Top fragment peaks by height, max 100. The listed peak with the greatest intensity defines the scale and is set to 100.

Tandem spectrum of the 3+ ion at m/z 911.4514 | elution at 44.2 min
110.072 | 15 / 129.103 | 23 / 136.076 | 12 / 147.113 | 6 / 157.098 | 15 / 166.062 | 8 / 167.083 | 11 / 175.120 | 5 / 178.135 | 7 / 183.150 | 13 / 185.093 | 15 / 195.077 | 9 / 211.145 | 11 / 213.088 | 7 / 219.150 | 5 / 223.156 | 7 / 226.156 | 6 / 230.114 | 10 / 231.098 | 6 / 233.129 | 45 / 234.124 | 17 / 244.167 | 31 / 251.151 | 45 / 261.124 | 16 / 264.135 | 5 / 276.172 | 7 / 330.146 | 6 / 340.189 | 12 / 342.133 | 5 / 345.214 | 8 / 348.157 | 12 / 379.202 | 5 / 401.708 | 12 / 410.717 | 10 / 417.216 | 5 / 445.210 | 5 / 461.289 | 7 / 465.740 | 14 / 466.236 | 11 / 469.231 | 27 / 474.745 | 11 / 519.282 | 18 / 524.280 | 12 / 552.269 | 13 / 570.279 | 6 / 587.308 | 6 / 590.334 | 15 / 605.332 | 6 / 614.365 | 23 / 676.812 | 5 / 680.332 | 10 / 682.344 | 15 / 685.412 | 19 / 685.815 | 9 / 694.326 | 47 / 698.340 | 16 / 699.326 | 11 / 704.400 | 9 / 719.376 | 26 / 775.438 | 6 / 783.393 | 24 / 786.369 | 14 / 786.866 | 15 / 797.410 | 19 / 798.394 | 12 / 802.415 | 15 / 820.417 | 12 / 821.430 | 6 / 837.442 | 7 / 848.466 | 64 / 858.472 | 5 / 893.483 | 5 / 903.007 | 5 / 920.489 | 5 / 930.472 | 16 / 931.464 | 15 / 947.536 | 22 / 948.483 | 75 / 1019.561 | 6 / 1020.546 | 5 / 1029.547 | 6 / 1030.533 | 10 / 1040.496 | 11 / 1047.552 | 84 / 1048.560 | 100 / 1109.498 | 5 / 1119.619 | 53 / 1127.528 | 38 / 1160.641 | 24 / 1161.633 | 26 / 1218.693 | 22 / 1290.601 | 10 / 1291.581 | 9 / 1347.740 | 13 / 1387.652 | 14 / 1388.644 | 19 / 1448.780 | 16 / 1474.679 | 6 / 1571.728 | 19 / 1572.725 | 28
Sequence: LHPIEETQVIPSPYSQETYSSTPK as its M+1 isotope
Assignment confidence: 90%
Other possibilities: none found
Modified residues: none; Calculated monoisotopic mass: 2730.3388 Da; Intensity explained: 71%; Bond coverage: 19 of 23; Source protein: Inhibitory synaptic factor 2A (INSYN2A, Q6ZSG2)
Peak annotations: immonium H (110.072), y1-H2O+ (129.103), immonium Y (136.076), y1+ (147.113), internal-PS-CO (157.098), internal-PS-H2O (167.083), internal-PI-CO (183.150), internal-PS (185.093), internal-PI (211.145), internal-ET-H2O (213.088), a2+ (223.156), y2-H2O+ (226.156), internal-TQ (230.114), internal-ET (231.098), internal-PY-CO (233.129), y2+ (244.167), b2+ (251.151), internal-PY (261.124), internal-SPY-H2O (330.146), internal-PIE (340.189), y3+ (345.214), internal-SPY (348.157), b7-H2O++ (401.708), b7++ (410.717), internal-PSPY (445.210), b4+ (461.289), b8-H2O++ (465.740), b8-NH3++ (466.236), internal-PIEE (469.231), b8++ (474.745), y5+ (519.282), b9++ (524.280), internal-PIEET (570.279), b5+ (590.334), y6+ (682.344), y12-NH3++ (685.815), y12++ (694.326), internal-PIEETQ (698.340), b6+ (719.376), y7+ (783.393), y14++ (786.369), y14++ isotope (786.866), b7-H2O+ (802.415), b7+ (820.417), b15-H2O++ (837.442), a8+ (920.489), b8-H2O+ (930.472), b8-NH3+ (931.464), b8+ (948.483), a9+ (1019.561), b9-H2O+ (1029.547), b9-NH3+ (1030.533), y9+ (1040.496), b9+ (1047.552), b9+ isotope (1048.560), y10+ (1127.528), b10+ (1160.641), y11+ (1290.601), y12+ (1387.652), y12+ isotope (1388.644), y13+ (1474.679), y14+ (1571.728), y14+ isotope (1572.725)
Probable second peptide in the scan: VFKTEVATVYAPALSAR (2+), giving y1+ (175.120), b5+ (605.332), y6+ (614.365), b6+ (704.400), b7+ (775.438), y8+ (848.466), y9+ (947.536), y11+ (1119.619), y12+ (1218.693), y13+ (1347.740), y14+ (1448.780)

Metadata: Organism: Homo sapiens. The digest was prepared with trypsin. Fragmentation used: HCD.